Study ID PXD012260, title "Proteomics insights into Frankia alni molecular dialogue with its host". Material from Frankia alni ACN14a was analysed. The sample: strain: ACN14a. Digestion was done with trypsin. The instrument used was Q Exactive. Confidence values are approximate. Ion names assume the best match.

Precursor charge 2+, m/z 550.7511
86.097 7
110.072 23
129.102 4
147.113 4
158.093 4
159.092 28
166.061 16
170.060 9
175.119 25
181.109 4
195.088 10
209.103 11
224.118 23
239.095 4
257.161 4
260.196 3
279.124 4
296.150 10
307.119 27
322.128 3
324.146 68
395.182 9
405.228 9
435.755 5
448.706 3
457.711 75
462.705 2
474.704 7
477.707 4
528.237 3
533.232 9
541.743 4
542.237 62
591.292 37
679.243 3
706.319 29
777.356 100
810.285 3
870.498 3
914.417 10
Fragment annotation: y1 = 175.119; y3 = 405.228; y5 = 591.292; y5++ = 296.150; y6 = 706.319; y7 = 777.356; y8 = 914.417; y8++ = 457.711; b2 = 324.146; b3 = 395.182; y1-NH3 = 158.093; y2-NH3 = 257.161; y8-H2O++ = 448.706; precursor-H2O++ = 541.743; precursor-NH3++ = 542.237; int HA-CO = 181.109; int HA = 209.103; imm(H) = 110.072; imm(W) = 159.092
Possible peptides:
- WHADGEMVR: 99%
PTMs: none; Formula: C47H69N15O14S; Error: +0.7 ppm; Explained intensity: 77%; Bonds covered: 6 of 8; Protein match: Catalase (katA, Q0RKZ4); Species: Frankia alni; Stretches of unproven order: G5-E6, M7-V8